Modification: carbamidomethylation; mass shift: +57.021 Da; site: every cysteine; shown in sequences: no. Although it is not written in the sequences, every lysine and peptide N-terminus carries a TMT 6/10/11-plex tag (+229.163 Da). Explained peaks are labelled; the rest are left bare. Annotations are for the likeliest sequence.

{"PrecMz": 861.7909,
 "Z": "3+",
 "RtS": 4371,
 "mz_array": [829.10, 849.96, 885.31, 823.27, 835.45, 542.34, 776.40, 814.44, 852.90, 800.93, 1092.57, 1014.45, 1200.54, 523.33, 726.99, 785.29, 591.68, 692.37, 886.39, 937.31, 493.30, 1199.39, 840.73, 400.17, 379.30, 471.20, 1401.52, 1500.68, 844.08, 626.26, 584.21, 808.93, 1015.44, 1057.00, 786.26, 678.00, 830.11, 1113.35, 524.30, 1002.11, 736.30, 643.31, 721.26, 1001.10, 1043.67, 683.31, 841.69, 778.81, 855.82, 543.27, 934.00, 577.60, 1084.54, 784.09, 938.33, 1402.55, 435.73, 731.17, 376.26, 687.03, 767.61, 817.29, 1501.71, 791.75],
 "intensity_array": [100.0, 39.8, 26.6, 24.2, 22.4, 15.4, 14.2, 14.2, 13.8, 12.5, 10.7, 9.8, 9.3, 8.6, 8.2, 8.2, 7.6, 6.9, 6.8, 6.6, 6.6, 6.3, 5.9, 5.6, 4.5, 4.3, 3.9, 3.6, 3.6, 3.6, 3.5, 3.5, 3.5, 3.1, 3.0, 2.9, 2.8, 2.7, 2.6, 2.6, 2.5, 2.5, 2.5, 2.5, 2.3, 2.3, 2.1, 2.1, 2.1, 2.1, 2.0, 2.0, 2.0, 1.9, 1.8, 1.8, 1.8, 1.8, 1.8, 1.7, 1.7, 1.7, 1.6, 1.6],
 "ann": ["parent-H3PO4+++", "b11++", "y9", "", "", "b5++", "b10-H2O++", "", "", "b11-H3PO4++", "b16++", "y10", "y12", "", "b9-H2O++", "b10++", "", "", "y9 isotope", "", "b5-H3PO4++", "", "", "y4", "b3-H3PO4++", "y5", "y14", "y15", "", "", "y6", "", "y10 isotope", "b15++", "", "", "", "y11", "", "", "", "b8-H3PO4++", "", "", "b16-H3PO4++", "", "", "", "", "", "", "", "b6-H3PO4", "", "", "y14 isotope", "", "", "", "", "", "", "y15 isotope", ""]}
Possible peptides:
1) KTS(ph)LDVSNSVEPGFLAPGAR [70%]
2) KT(ph)SLDVSNSVEPGFLAPGAR [30%]
Protein's organism: Mus musculus | Measured neutral mass: 2582.351 Da

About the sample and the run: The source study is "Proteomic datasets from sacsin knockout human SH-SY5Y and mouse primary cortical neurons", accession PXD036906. Origin (species): Mus musculus. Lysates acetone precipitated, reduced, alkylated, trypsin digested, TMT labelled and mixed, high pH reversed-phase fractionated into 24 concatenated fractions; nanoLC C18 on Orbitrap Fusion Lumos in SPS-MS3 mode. The proteins underwent trypsin digestion. Fragmentation: CID. Fragments were measured at unit resolution, so match them within 0.5 m/z.